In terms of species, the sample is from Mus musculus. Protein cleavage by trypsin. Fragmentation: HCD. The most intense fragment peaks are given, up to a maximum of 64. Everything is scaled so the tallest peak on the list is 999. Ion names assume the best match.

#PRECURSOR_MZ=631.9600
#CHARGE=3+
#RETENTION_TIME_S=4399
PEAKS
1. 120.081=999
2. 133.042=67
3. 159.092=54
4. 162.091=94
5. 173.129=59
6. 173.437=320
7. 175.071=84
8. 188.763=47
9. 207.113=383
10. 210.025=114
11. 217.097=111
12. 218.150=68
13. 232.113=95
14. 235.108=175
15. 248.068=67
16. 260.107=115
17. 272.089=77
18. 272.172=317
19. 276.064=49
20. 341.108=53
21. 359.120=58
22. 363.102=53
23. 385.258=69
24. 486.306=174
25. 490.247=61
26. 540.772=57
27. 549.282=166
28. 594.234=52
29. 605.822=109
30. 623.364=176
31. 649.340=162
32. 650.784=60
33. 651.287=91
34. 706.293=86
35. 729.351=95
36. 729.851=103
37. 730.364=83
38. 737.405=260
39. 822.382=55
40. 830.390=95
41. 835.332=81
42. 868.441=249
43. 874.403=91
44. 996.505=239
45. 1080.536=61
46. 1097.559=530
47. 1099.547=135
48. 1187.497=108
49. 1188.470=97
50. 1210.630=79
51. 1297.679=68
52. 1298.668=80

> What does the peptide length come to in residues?
Its length is 16 residues.

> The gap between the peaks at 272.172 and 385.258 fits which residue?
Gap: 113.086 | Match: leucine or isoleucine (L/I) | Residue mass: 113.084

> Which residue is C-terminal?
R, arginine.

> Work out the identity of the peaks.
{"272.17": "y2 +PR", "385.26": "y3 +L", "486.31": "y4 +T", "623.36": "y5 +H", "737.41": "y6 +N", "868.44": "y7 +M", "996.51": "y8 +Q", "1097.56": "y9 +T", "549.28": "y9^2", "1210.63": "y10 +I", "605.82": "y10^2", "1297.68": "y11 +S", "649.34": "y11^2", "729.35": "y12^2 +C(+57.02)", "830.39": "y14^2 +SD", "235.11": "b2 +FS", "490.25": "y8-NH3^2", "1080.54": "y9-NH3", "540.77": "y9-NH3^2", "217.10": "b2-H2O", "207.11": "a2", "175.07": "internal-SS", "232.11": "internal-QM-CO", "248.07": "internal-C(+57.02)S", "260.11": "internal-QM", "276.06": "internal-DC(+57.02)", "120.08": "imm. F", "133.04": "imm. C(cam)", "729.85": "y12^2 13C"}

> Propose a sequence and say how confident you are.
  FSSDC(+57.02)SITQMNHTLPR, confident, 99%

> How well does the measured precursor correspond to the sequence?
The calculated m/z is 631.9576, so the error is +3.8 ppm.

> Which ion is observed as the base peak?
The peak at m/z 120.081 comes from imm. F, that is, the immonium ion of phenylalanine.

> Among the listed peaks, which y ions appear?
y2, y3, y4, y5, y6, y7, y8, y9, y10, y11, y12 and y14.

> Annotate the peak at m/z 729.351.
mz=729.351; ion=y12^2; description=the last 12 residues (CSITQMNHTLPR), charge 2+